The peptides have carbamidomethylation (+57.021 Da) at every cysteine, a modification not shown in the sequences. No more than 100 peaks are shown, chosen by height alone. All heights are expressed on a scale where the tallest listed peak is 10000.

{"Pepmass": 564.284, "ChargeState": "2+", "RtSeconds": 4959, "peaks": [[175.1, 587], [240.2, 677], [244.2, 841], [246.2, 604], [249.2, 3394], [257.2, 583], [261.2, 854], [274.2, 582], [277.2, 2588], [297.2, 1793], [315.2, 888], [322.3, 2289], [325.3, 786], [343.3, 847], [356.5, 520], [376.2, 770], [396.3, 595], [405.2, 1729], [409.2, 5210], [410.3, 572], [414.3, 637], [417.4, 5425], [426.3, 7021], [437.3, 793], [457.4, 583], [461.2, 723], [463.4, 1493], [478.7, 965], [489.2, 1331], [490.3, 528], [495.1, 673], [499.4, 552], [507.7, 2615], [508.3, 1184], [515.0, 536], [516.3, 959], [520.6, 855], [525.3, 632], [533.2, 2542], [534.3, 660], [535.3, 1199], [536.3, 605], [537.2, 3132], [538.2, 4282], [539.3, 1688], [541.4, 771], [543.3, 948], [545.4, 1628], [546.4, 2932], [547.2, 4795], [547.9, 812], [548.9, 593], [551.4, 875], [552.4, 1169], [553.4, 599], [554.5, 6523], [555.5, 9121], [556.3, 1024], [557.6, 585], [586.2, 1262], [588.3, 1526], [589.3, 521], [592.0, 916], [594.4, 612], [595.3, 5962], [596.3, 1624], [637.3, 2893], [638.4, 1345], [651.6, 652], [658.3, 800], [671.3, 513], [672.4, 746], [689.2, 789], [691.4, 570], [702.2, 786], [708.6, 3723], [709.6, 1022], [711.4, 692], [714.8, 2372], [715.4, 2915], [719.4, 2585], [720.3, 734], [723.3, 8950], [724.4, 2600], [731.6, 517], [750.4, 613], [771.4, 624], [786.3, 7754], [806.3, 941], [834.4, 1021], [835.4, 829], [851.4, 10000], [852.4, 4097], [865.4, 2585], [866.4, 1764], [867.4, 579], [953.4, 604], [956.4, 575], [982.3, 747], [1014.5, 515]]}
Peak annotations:
- y(1)+ +R, 175.1
- y(2)+ +F, 322.3
- y(3)+ +S, 409.2
- y(4)+ +W, 595.3
- y(5)+ +Q, 723.3
- y(6)+ +Q, 851.4
- y(6)++, 426.3
- y(7)+ +Y, 1014.5
- b(2)+ +LY, 277.2
- b(3)+ +Q, 405.2
- b(4)+ +Q, 533.2
- b(5)+ +W, 719.4
- b(6)+ +S, 806.3
- b(7)+ +F, 953.4
- y(6)-NH3+, 834.4
- b(4)-NH3+, 516.3
- b(5)-NH3+, 702.2
- a(2)+, 249.2
- a(5)+, 691.4
- precursor-H2O++, 555.5
- y(3)+ isotope, 410.3
- b(4)+ isotope, 534.3
- y(4)+ isotope, 596.3
- b(5)+ isotope, 720.3
- y(5)+ isotope, 724.4
- y(6)+ isotope, 852.4
Best candidate: LYQQWSFR, 0.99
Modifications: none
Elemental formula: C54H74N14O13
Theoretical neutral mass: 1126.5560 Da
Cleavages seen: 7 of 7
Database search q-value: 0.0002

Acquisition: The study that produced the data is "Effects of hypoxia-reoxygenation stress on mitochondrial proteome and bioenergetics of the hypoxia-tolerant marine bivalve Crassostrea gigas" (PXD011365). The sample analysed here came from Magallana gigas. Sample conditions: material: gill mitochondria; extract: phosphoprotein-enriched mitochondrial proteins. Digest: trypsin. The method of fragmentation was CID. Fragment masses are of low resolution, good to about 0.5 m/z.